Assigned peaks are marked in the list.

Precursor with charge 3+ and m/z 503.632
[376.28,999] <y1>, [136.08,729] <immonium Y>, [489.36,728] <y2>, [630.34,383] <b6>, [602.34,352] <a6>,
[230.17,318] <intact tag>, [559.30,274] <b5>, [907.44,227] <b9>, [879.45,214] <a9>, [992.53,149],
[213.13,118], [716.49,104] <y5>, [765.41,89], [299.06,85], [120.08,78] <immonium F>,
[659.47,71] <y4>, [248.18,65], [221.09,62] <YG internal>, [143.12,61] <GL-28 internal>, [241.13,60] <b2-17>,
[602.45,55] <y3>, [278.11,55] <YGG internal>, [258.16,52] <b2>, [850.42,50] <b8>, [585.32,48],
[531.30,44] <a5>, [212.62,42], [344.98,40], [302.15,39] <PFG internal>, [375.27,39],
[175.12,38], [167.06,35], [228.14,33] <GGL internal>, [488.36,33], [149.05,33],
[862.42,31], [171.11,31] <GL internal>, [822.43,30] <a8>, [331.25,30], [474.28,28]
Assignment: RTPFGAYGGLLK[+229.1629]
Assignment confidence: near certain, 99%
PTMs: a TMT 6/10/11-plex tag on K12
Calculated mass: 1507.8714 Da
Backbone bonds with an ion: 8 of 11
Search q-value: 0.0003
Protein match: 3-ketoacyl-CoA thiolase, mitochondrial (Acaa2, Q8BWT1)
Residues: 14-25
Order not fixed by the main ion series: R1-T2, P3-G5

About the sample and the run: organism=Mus musculus. Conditions of this sample: material: liver. Proteolysis was carried out with trypsin. The mass spectrometer was Q Exactive HF.